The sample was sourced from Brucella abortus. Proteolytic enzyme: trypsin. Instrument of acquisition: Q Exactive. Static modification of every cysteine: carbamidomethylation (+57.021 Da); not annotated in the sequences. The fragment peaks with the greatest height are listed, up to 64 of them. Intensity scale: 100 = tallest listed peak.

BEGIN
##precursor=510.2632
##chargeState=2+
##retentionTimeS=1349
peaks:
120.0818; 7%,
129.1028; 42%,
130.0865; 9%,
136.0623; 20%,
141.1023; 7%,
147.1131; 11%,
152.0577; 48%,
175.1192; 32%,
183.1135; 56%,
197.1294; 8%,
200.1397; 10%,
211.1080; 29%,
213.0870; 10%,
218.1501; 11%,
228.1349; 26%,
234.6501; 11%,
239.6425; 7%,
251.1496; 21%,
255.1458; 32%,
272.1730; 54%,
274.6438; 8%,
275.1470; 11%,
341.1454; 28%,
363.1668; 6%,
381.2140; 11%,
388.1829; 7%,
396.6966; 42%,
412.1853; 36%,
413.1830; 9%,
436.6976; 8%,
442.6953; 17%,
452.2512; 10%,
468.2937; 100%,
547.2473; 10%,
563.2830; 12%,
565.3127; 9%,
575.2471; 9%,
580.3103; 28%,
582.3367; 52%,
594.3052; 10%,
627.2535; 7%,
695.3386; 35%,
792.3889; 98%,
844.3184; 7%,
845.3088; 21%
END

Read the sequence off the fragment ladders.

With m/z 510.2632 and charge 2+, the precursor has a neutral mass of 1018.512 Da.

Start at 19.018 (water plus a proton) and follow the y series from the C-terminus:
y1 147.1131: +128.0953 = K
y2 218.1501: +71.0370 = A
y3 381.2140: +163.0639 = Y
y4 452.2512: +71.0372 = A
y5 580.3103: +128.0591 = Q
y6 695.3386: +115.0283 = D
y7 792.3889: +97.0503 = P
Whole peptide (MH+) minus the last y ion: 227.13 = possibly A + R, or L/I + N, or Q + V

That gives <227.13>PDQAYAK; these steps do not settle the rest.

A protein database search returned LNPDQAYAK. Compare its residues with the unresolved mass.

- LN: calculated 227.127, observed 227.13
The whole peptide comes to 1018.508 Da, against 1018.512 measured.

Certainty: 99%
Fragment annotation: 129.1028 (y1-H2O); 130.0865 (y1-NH3); 147.1131 (y1); 200.1397 (a2); 211.1080 (b2-NH3); 218.1501 (y2); 228.1349 (b2); 341.1454 (internal-PDQ); 363.1668 (internal-QAY); 381.2140 (y3); 388.1829 (y7-NH3++); 396.6966 (y7++); 412.1853 (internal-PDQA); 452.2512 (y4); 563.2830 (y5-NH3); 575.2471 (internal-PDQAY); 580.3103 (y5); 695.3386 (y6); 792.3889 (y7)